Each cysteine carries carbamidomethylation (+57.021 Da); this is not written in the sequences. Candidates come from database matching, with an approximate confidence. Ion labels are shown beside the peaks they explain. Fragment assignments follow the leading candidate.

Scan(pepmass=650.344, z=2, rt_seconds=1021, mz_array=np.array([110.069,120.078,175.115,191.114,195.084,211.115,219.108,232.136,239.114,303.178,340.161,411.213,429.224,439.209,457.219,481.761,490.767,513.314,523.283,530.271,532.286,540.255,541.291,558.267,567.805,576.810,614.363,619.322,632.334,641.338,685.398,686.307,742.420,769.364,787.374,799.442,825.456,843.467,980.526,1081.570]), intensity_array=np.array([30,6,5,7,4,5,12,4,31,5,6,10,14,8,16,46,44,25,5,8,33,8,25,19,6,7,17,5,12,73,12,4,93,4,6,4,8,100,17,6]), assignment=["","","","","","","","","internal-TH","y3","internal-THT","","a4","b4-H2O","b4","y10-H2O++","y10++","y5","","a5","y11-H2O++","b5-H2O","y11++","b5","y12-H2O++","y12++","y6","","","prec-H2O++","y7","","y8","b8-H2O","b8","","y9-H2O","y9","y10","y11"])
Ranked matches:
1. FATHTGATPIAGR, 0.99
Molecular formula: C57H90N18O17
Share of listed intensity explained: 85%
Protein match: Small ribosomal subunit protein uS2 (NEZAVI_LOCUS2155, A0A9P0H343)
Location: 90-102
Taxon: Nezara viridula
Precursor neutral mass: 1298.673 Da

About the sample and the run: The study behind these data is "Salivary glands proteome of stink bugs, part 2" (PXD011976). organism=Nezara viridula. Conditions of this sample: material: salivary glands; sex and stage: mature female; extract: soluble protein extract, trypsin digest. The peptides result from digestion with trypsin. The instrument used was Q Exactive Plus.